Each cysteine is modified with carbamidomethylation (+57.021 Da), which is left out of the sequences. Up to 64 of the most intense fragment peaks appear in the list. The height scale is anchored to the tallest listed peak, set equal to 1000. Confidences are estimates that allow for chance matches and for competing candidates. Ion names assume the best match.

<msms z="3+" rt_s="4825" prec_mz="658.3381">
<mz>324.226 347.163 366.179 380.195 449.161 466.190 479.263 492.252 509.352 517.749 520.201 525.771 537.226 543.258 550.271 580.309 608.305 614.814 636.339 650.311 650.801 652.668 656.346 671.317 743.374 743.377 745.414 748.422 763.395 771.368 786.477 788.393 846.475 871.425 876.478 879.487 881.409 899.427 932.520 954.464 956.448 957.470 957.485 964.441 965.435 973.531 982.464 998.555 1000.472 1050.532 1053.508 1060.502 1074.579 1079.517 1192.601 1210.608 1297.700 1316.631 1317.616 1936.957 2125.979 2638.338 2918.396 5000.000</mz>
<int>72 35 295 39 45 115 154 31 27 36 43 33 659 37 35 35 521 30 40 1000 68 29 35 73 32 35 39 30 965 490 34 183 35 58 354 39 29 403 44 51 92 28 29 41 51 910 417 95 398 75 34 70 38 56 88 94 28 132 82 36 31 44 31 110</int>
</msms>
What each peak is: 466.190 [y3 +CMR], 537.226 [y4 +A], 650.311 [y5 +I], 763.395 [y6 +L], 876.478 [y7 +L], 973.531 [y8 +P], 1074.579 [y9 +T], 366.179 [b3 +DLH], 479.263 [b4 +I], 608.305 [b5 +E], 771.368 [b6 +Y], 899.427 [b7 +Q], 1000.472 [b8 +T], 1210.608 [b10 +PL], 449.161 [y3-NH3], 520.201 [y4-NH3], 881.409 [b7-H2O], 982.464 [b8-H2O], 1079.517 [b9-H2O], 1192.601 [b10-H2O], 580.309 [a5], 743.374 [a6], 871.425 [a7], 652.668 [precursor-NH3 3+], 324.226 [internal-PLL], 380.195 [internal-HIE], 543.258 [internal-HIEY]
Suggested sequence: DLHIEYQTPLLIACMR
ID confidence: secure
Elemental formula: C87H141N23O25S2
Theoretical neutral mass: 1971.9910 Da
Precursor error: +0.7 ppm
Explained intensity: 79%
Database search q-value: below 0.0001
Neutral mass: 1971.992 Da

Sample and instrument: The material is from Adineta vaga. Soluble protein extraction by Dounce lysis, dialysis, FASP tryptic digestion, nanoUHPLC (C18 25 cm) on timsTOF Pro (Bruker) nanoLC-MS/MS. Sample conditions: material: whole animal soluble protein extract. Digestion: trypsin. Data acquired on timsTOF Pro.